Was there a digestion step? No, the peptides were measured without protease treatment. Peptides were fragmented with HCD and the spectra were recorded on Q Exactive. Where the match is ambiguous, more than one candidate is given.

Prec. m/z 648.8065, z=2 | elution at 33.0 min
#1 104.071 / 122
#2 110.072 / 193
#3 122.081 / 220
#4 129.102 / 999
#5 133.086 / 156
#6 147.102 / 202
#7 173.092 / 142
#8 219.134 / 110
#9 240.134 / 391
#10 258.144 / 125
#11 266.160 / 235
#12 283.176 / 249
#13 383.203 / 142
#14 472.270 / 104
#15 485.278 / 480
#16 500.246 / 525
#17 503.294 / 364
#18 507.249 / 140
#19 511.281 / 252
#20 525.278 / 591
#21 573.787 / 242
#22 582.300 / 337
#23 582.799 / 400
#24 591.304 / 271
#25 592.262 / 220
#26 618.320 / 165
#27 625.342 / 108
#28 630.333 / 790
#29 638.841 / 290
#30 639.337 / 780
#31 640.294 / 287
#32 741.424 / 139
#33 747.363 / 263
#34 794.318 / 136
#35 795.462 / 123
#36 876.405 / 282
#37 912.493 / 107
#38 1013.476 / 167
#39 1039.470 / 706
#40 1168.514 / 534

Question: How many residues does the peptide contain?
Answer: Peptide length = 11 residues.

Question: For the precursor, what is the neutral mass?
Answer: The expression (m/z − 1.00728) × 2 evaluates to 1295.598 Da.

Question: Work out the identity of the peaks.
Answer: 219.134 -> y2 +SI; 503.294 -> y5 +GAR; 618.320 -> y6 +D; 747.363 -> y7 +E; 876.405 -> y8 +E; 1039.470 -> y9 +Y; 1168.514 -> y10 +E; 258.144 -> b2 +KE; 794.318 -> b6; 485.278 -> y5-H2O; 240.134 -> b2-H2O; 640.294 -> precursor-NH3^2

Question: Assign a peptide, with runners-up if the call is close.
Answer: KEYEEDGARSI
How sure: 95%
Other candidates: KEYEEDGSRAI (prob. 5%)
Different peptides fit this precursor.
Likely interfering peptide: REVDLKNGHNL, charge 2, m/z 647.85; its peaks: 383.203 -> y3; 500.246 -> b4; 741.424 -> b6; 912.493 -> b8